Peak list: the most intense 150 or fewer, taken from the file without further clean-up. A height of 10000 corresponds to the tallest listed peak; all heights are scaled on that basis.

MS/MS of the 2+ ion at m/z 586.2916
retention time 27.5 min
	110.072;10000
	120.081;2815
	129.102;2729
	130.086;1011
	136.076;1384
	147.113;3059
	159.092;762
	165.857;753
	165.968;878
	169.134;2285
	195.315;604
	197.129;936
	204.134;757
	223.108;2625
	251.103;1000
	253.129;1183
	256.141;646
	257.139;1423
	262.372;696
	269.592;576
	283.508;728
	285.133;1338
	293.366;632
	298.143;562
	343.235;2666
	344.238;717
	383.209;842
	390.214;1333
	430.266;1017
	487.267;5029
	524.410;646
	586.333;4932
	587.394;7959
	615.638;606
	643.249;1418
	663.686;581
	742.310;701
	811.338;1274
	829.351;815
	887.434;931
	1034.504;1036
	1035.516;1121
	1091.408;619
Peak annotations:
m/z 147.113: y(1) +K
m/z 343.235: y(3) +PV
m/z 430.266: y(4) +S
m/z 887.434: y(8)
m/z 1034.504: y(9) +F
m/z 285.133: b(2) +HF
m/z 643.249: b(5) +EDN
m/z 742.310: b(6) +V
m/z 829.351: b(7) +S
m/z 129.102: y(1)-H2O
m/z 130.086: y(1)-NH3
m/z 811.338: b(7)-H2O
m/z 257.139: a(2)
m/z 169.134: internal PV-CO
m/z 197.129: internal PV
m/z 110.072: immonium H
m/z 120.081: immonium F
m/z 344.238: y(3) iso1
Top hit: HFEDNVSPVK (confidence 99%)
Modifications: none; Formula: C52H78N14O17; Monoisotopic mass: 1170.5669 Da; Mass error: +1.5 ppm; Matched intensity: 49%; Order not shown by the fragments: E3-N5, P8-V9

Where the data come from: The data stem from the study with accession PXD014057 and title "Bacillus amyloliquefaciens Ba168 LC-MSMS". organism=Bacillus amyloliquefaciens. Proteins were proteolysed with trypsin. Instrument = Q Exactive.